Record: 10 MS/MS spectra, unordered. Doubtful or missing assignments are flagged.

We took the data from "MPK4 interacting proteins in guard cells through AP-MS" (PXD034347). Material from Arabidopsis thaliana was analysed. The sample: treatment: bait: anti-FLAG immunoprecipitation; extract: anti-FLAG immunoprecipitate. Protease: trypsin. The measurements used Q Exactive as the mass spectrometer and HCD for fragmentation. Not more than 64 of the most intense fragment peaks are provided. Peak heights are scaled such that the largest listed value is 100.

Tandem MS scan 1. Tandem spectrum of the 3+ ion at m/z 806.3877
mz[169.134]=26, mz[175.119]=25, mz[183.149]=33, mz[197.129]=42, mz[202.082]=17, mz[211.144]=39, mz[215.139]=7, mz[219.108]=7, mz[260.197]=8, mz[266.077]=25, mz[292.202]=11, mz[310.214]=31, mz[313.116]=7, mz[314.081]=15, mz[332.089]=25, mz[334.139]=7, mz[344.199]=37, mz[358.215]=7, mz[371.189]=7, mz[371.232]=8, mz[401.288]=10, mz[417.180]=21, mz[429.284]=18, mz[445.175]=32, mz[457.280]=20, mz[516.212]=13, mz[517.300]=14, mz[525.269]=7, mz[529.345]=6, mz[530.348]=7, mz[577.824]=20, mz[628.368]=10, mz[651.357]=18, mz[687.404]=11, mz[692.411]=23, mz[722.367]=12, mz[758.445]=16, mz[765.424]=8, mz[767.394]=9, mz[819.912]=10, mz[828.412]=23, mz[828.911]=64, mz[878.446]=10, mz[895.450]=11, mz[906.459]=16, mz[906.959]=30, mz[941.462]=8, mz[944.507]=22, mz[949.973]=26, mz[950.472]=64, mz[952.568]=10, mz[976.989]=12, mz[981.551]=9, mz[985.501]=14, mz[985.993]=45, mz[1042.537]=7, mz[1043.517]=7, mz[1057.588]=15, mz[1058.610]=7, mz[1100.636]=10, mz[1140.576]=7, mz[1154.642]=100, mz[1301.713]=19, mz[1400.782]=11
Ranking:
1) SNQSLSEEHC[Carbamidomethyl]QYFLYQLLR picked at isotope +2 (strong)
PTMs: carbamidomethylation on C10 | Calculated monoisotopic mass: 2414.1325 Da | Intensity explained: 11% | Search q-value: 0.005
Peak labels:
y1	175.119
y3	401.288
y4	529.345
y5	692.411
y7	952.568
y16 2+	1043.517
b2	202.082
b4	417.180
b3-NH3	313.116
y4 M+1	530.348

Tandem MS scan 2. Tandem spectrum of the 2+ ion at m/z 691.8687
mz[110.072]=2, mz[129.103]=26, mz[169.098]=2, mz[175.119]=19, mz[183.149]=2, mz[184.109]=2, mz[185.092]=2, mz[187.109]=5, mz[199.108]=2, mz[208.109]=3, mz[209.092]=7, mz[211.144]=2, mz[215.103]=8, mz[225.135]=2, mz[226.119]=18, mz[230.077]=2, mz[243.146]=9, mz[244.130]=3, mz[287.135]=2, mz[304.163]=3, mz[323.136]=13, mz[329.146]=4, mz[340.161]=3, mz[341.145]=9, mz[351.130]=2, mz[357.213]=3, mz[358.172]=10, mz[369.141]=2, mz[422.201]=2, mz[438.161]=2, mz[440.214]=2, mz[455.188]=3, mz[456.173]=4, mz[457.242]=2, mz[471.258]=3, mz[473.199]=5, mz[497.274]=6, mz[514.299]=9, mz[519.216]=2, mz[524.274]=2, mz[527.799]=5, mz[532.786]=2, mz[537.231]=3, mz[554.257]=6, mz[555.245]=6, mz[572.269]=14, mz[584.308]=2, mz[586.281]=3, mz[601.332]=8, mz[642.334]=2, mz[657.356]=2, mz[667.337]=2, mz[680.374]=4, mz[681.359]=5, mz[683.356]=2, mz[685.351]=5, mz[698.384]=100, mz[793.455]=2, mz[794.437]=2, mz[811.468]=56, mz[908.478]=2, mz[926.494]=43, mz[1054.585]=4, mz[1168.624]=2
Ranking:
1) VN[Deamidated]NKDLPSPIER (very strong)
PTMs: deamidation on N2 | Calculated monoisotopic mass: 1381.7201 Da | Intensity explained: 77% | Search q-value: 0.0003
Peak labels:
y1	175.119
y2	304.163
y4	514.299
y5	601.332
y6	698.384
y7	811.468
y8	926.494
y9	1054.585
y9 2+	527.799
y10	1168.624
y11 2+	642.334
b2	215.103
b3	329.146
b4	457.242
b5	572.269
b6	685.351
y2-NH3	287.135
y4-NH3	497.274
y5-NH3	584.308
y6-H2O	680.374
y6-NH3	681.359
y7-H2O	793.455
y7-NH3	794.437
y8-H2O	908.478
b4-NH3	440.214
b5-H2O	554.257
b5-NH3	555.245
b6-H2O	667.337
a2	187.109
a6	657.356
parent-NH3 2+	683.356
int LP-CO	183.149
int PS	185.092
int LP	211.144
int N[Deamidated]N	230.077
int NK	243.146
int KD	244.130
int KDL	357.213
int N[Deamidated]NK	358.172
int NKDL	471.258
int N[Deamidated]NKD	473.199
int PSPIE	524.274

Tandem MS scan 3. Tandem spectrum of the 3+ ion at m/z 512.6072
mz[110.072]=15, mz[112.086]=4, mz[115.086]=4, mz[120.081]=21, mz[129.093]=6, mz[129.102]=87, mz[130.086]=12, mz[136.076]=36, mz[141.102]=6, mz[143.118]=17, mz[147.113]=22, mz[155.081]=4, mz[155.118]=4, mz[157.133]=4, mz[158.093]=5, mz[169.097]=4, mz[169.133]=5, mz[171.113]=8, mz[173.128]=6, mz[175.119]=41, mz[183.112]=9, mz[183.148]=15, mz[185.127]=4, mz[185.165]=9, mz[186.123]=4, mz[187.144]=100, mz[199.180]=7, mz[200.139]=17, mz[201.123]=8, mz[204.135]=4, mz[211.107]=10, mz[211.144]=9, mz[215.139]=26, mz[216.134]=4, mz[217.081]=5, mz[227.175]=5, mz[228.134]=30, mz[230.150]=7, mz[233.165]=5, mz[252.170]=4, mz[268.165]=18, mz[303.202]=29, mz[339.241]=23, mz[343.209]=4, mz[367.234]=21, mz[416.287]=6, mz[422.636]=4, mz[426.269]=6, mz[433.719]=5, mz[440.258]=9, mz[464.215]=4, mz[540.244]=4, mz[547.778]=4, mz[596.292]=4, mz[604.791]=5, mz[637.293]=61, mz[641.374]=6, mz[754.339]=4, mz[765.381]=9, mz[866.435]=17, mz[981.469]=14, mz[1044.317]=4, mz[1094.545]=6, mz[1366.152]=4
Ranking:
1) TLLNLDTKPYSDR (very strong)
PTMs: none | Calculated monoisotopic mass: 1534.7991 Da | Intensity explained: 40% | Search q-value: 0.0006
Peak labels:
y1	175.119
y4	540.244
y5	637.293
y6	765.381
y7	866.435
y7 2+	433.719
y8	981.469
y9	1094.545
y9 2+	547.778
y10 2+	604.791
b2	215.139
y1-NH3	158.093
y10-NH3 2+	596.292
a2	187.144
imm R-NH3	112.086
imm Y	136.076

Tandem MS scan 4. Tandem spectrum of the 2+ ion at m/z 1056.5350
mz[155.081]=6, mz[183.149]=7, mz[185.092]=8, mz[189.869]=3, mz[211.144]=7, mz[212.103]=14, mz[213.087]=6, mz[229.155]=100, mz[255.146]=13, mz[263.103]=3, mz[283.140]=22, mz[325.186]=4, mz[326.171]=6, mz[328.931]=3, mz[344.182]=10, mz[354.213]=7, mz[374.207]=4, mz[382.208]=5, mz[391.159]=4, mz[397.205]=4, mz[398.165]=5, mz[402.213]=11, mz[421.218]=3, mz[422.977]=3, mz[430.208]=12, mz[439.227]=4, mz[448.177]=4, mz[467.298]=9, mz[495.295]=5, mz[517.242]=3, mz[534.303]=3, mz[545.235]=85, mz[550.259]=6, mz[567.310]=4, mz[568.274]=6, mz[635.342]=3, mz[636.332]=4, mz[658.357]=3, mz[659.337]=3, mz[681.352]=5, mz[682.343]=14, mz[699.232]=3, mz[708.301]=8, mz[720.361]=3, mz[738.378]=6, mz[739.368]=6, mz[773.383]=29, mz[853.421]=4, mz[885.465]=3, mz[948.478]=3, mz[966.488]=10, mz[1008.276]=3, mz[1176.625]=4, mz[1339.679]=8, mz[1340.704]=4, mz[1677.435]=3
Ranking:
1) IGGGPLGEGLDPLYPGGAFDPL (strong)
PTMs: none | Calculated monoisotopic mass: 2111.0575 Da | Intensity explained: 71% | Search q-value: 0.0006
Peak labels:
y2	229.155
y3	344.182
y8	773.383
b5	382.208
b6	495.295
b8	681.352
b9	738.378
b11	966.488
b13	1176.625
b14	1339.679
y2-H2O	211.144
y3-H2O	326.171
b7-H2O	534.303
b9-H2O	720.361
b11-H2O	948.478
a5	354.213
a6	467.298
int GGP	212.103
int PGGA	283.140
int GGPL	325.186
int PLY	374.207
int GAFD	391.159
int PLGE	397.205
int PGGAF	430.208
int PGGAFD	545.235
int PLGEGL	567.310

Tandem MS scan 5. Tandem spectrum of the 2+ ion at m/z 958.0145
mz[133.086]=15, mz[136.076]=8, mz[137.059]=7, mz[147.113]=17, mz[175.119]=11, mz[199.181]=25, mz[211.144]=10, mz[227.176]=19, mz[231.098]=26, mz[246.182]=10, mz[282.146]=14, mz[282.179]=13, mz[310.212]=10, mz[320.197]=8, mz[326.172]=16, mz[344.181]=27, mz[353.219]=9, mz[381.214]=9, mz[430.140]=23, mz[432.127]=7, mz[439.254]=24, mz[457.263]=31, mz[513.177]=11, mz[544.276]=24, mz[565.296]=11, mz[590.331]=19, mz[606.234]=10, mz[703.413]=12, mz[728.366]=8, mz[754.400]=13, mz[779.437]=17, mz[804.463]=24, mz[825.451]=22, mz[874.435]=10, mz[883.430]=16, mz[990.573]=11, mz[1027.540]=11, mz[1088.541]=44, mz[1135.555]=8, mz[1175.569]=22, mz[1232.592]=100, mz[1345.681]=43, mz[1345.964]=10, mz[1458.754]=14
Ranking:
1) LITELIGSPD[Dehydrated]DSSLGFLR (very weak)
2) LITELIGSPDD[Dehydrated]SSLGFLR (very weak)
Peak labels (first sequence):
y1	175.119
y7	779.437
y10	1088.541
y11	1175.569
y12	1232.592
y13	1345.681
y14	1458.754
b2	227.176
b4	457.263
b3-H2O	310.212
b4-H2O	439.254
a2	199.181
int TE	231.098
int ITE-H2O	326.172
int ITE	344.181

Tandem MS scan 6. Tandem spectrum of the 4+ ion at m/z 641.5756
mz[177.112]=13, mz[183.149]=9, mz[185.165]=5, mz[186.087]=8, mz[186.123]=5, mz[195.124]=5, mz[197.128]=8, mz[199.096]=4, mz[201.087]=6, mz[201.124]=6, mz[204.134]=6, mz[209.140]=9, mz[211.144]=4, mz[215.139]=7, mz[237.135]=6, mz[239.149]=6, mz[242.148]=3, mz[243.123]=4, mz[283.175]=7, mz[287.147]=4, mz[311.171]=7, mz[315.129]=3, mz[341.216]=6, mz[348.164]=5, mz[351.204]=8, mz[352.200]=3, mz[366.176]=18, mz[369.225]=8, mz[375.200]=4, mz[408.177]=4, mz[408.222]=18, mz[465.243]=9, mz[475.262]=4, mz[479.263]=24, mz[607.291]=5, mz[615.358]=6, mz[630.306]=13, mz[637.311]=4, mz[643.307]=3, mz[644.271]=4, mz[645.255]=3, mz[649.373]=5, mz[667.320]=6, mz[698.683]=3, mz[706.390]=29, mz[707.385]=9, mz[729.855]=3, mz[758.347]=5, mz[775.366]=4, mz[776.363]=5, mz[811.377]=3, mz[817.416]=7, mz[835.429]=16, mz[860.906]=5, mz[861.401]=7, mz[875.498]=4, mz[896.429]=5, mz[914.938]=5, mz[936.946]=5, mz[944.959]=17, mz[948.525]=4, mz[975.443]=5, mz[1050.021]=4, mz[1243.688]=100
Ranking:
1) DLHVPIPAVAEMNPNVNVFVPPR plus a calcium ion in place of two protons (+37.947 Da), site not determined (weak)
Peak labels:
y3	369.225
y5	615.358
y14 2+	811.377
y15 2+	860.906
y16 2+	896.429
y17 2+	944.959
y19 2+	1050.021
b3	366.176
b4	465.243
y3-NH3	352.200
b3-H2O	348.164
a2	201.124
parent-NH3 4+	637.311
y15 2+ M+1	861.401

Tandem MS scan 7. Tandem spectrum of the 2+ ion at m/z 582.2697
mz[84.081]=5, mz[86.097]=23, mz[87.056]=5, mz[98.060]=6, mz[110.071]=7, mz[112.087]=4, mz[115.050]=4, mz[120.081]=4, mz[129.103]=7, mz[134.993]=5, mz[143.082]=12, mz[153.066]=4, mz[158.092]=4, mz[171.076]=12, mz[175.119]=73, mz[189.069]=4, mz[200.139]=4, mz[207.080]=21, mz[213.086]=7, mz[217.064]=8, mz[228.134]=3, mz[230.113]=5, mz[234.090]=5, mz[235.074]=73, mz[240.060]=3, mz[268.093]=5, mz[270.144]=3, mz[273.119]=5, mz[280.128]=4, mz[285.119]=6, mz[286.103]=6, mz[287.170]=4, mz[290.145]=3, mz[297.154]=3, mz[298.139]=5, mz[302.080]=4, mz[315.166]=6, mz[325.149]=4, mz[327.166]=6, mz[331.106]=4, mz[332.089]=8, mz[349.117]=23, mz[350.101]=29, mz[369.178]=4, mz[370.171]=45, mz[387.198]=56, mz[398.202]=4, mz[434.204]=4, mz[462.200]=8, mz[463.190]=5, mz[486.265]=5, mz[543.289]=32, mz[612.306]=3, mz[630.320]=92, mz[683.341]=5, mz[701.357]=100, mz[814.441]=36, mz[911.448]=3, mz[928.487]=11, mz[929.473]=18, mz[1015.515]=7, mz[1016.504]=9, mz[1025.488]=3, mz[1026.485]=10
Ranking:
1) M[Oxidation]SN[Deamidated]LASGVPDR (strong)
2) M[Oxidation]SNLASGVPDR picked at isotope +1 (very weak)
PTMs: oxidation on M1 and deamidation on N3 | Calculated monoisotopic mass: 1162.5288 Da | Intensity explained: 77% | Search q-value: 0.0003
Peak labels (first sequence):
y1	175.119
y2	290.145
y3	387.198
y4	486.265
y5	543.289
y6	630.320
y7	701.357
y8	814.441
y9	929.473
y10	1016.504
b2	235.074
b3	350.101
y1-NH3	158.092
y2-NH3	273.119
y3-NH3	370.171
y6-H2O	612.306
y7-H2O	683.341
b2-CH4SO	171.076
b2-H2O	217.064
b3-CH4SO	286.103
b3-H2O	332.089
a2	207.080
int PD	213.086
int ASGV	315.166
int GVPD	369.178
imm L/I	86.097
imm R-NH3	112.087

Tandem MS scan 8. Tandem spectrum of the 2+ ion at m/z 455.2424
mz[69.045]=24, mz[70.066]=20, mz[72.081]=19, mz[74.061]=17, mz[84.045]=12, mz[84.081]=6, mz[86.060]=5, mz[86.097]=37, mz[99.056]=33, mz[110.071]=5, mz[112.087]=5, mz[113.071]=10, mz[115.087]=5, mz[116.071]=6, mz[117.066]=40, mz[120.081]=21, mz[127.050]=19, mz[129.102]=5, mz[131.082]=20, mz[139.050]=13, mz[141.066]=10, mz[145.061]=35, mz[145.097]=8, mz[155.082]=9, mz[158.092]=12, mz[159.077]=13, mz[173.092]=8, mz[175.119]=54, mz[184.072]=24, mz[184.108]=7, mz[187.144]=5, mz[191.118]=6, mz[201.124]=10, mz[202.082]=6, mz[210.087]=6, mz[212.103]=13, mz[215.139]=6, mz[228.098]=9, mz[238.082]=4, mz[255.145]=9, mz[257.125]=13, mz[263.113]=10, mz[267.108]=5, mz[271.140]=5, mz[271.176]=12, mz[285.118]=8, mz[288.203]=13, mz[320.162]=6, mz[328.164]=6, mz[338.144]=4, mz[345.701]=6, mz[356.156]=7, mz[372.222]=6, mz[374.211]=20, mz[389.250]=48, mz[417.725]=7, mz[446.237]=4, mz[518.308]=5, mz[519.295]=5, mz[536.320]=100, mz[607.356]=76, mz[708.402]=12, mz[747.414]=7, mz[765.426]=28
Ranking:
1) GSGTAFTLR (very strong)
PTMs: none | Calculated monoisotopic mass: 908.4716 Da | Intensity explained: 73% | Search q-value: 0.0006
Peak labels:
y1	175.119
y2	288.203
y3	389.250
y4	536.320
y5	607.356
y6	708.402
y7	765.426
b2	145.061
b3	202.082
y1-NH3	158.092
y2-NH3	271.176
y3-NH3	372.222
y4-H2O	518.308
y4-NH3	519.295
y6-H2O 2+	345.701
y7-H2O	747.414
y7-H2O 2+	374.211
y8-H2O 2+	417.725
b2-H2O	127.050
b3-H2O	184.072
b4-H2O	285.118
b5-H2O	356.156
a2	117.066
parent-H2O 2+	446.237
int GT-CO	131.082
int GT-H2O	141.066
int TA-CO	145.097
int TA-H2O	155.082
int GT	159.077
int TA	173.092
int TL-CO	187.144
int TL	215.139
int TAF	320.162
imm T	74.061
imm L/I	86.097
imm R-NH3	112.087
imm F	120.081

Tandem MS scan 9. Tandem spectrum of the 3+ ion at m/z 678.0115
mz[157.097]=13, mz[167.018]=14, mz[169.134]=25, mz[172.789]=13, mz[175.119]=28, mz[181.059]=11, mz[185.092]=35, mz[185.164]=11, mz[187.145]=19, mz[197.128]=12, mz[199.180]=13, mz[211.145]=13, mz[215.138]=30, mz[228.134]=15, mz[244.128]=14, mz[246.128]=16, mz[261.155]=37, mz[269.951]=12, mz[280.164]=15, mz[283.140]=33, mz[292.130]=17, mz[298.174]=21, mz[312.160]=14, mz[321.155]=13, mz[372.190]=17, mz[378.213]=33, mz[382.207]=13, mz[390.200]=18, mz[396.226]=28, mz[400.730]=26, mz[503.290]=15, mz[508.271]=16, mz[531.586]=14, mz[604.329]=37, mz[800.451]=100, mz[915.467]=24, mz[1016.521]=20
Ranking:
1) D[Dehydrated]GKLVESGFTTDPVTIENK (moderate)
Peak labels:
y2	261.155
y3	390.200
y4	503.290
y5	604.329
y7	800.451
y7 2+	400.730
b3	283.140
b4	396.226
b9	915.467
b10	1016.521
y2-NH3	244.128
y3-H2O	372.190
b4-H2O	378.213
int PV-CO	169.134
int TI-CO	187.145
int PV	197.128
int TI	215.138
int PVT-H2O	280.164
int SGF	292.130
int PVT	298.174

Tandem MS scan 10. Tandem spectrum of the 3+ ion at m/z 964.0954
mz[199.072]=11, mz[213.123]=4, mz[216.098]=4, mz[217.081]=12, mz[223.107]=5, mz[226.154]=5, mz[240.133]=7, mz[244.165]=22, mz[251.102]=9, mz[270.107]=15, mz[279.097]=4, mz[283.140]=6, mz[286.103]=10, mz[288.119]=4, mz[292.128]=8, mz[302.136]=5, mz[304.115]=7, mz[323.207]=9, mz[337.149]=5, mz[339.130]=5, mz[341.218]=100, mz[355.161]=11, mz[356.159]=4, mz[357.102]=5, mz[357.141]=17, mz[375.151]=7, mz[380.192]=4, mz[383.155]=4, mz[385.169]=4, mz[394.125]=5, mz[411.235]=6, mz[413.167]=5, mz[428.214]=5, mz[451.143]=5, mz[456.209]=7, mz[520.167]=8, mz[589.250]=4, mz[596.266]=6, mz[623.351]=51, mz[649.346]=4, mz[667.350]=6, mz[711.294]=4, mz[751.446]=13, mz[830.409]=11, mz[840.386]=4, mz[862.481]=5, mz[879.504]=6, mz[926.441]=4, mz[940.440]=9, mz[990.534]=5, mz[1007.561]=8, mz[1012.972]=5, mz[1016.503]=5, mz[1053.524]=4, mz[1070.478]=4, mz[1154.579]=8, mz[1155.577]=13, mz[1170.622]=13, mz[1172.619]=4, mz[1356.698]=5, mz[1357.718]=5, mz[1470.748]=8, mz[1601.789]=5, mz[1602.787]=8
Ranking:
1) ASQ[Deamidated]SVDYDGDSYMNWYQQKPGQPPK (strong)
PTMs: deamidation on Q3 | Calculated monoisotopic mass: 2889.2552 Da | Intensity explained: 72% | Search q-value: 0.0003
Peak labels:
y2	244.165
y3	341.218
y6	623.351
y7	751.446
y8	879.504
y9	1007.561
y10	1170.622
y11	1356.698
y12	1470.748
y13	1601.789
y15 2+	926.441
b3	288.119
b4	375.151
b6	589.250
y2-H2O	226.154
y3-H2O	323.207
y8-NH3	862.481
y9-NH3	990.534
b3-H2O	270.107
b4-H2O	357.141
b5-H2O	456.209
int SQ[Deamidated]-H2O	199.072
int SQ[Deamidated]	217.081
int SY-CO	223.107
int SY	251.102
int DY	279.097
int PGQ	283.140
int SQ[Deamidated]S-H2O	286.103
int YQ	292.128
int SVD	302.136
int SQ[Deamidated]S	304.115
int PGQP	380.192
int DYD	394.125
int QKPG	411.235
int DYDG	451.143
y13 M+1	1602.787